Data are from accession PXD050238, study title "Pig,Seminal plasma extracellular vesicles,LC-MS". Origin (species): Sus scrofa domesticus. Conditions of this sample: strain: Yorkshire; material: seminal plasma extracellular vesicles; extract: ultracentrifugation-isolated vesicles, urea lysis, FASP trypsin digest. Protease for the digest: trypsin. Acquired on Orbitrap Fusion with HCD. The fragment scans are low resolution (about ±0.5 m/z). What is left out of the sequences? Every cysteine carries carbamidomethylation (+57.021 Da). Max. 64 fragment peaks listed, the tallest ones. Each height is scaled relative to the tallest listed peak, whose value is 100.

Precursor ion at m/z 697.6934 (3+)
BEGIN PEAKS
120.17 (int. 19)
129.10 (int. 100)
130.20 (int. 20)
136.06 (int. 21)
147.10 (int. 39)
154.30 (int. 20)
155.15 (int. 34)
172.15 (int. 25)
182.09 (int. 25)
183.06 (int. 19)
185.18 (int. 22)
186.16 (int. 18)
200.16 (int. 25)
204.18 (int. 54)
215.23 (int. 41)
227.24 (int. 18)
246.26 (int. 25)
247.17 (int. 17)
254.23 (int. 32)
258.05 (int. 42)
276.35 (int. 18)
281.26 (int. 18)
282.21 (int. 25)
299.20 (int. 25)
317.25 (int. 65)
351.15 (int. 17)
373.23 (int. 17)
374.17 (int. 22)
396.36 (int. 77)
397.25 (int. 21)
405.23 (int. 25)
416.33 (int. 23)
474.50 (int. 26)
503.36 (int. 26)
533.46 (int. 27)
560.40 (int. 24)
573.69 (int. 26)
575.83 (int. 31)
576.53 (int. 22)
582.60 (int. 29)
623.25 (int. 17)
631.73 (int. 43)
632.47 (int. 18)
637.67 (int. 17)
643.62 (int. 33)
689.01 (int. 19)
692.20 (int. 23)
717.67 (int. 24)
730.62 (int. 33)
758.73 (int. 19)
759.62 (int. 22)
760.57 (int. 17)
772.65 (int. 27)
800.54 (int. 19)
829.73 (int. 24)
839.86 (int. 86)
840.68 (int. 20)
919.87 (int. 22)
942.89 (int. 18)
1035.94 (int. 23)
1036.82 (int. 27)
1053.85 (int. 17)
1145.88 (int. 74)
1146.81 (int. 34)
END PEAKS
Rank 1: QAVDPCFKPEFEQVVLGK
Confidence: 99%
Runners-up: none in contention
Elemental formula: C95H147N23O28S | Calculated monoisotopic mass: 2090.0507 Da | Matched intensity: 50% | Bond coverage: 12 of 17 | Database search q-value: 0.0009 | From protein: Uridine phosphorylase (UPP1, A0A8D0NNN7) | Location: 187-204 | Species: Sus scrofa | Measured neutral mass: 2090.058 Da | Order not fixed by the main ion series: Q1-A2, P5-F7, P9-E10, Q13-V14
Identified fragments:
BEGIN PEAKS
120.17 (int. 19) immonium F
129.10 (int. 100) y1-H2O
130.20 (int. 20) ?
136.06 (int. 21) ?
147.10 (int. 39) y1
154.30 (int. 20) ?
155.15 (int. 34) ?
172.15 (int. 25) a2
182.09 (int. 25) ?
183.06 (int. 19) ?
185.18 (int. 22) ?
186.16 (int. 18) ?
200.16 (int. 25) b2
204.18 (int. 54) y2
215.23 (int. 41) ?
227.24 (int. 18) ?
246.26 (int. 25) ?
247.17 (int. 17) ?
254.23 (int. 32) ?
258.05 (int. 42) ?
276.35 (int. 18) ?
281.26 (int. 18) b3-H2O
282.21 (int. 25) b3-NH3
299.20 (int. 25) b3
317.25 (int. 65) y3
351.15 (int. 17) ?
373.23 (int. 17) ?
374.17 (int. 22) ?
396.36 (int. 77) b4-H2O
397.25 (int. 21) b4-H2O isotope
405.23 (int. 25) ?
416.33 (int. 23) y4
474.50 (int. 26) ?
503.36 (int. 26) ?
533.46 (int. 27) ?
560.40 (int. 24) y14+++
573.69 (int. 26) y10++
575.83 (int. 31) ?
576.53 (int. 22) ?
582.60 (int. 29) ?
623.25 (int. 17) ?
631.73 (int. 43) y16+++
632.47 (int. 18) ?
637.67 (int. 17) y11++
643.62 (int. 33) y6
689.01 (int. 19) ?
692.20 (int. 23) ?
717.67 (int. 24) ?
730.62 (int. 33) ?
758.73 (int. 19) ?
759.62 (int. 22) ?
760.57 (int. 17) ?
772.65 (int. 27) y7
800.54 (int. 19) ?
829.73 (int. 24) b14-H2O++
839.86 (int. 86) y14++
840.68 (int. 20) ?
919.87 (int. 22) y8
942.89 (int. 18) ?
1035.94 (int. 23) ?
1036.82 (int. 27) ?
1053.85 (int. 17) ?
1145.88 (int. 74) y10
1146.81 (int. 34) y10 isotope
END PEAKS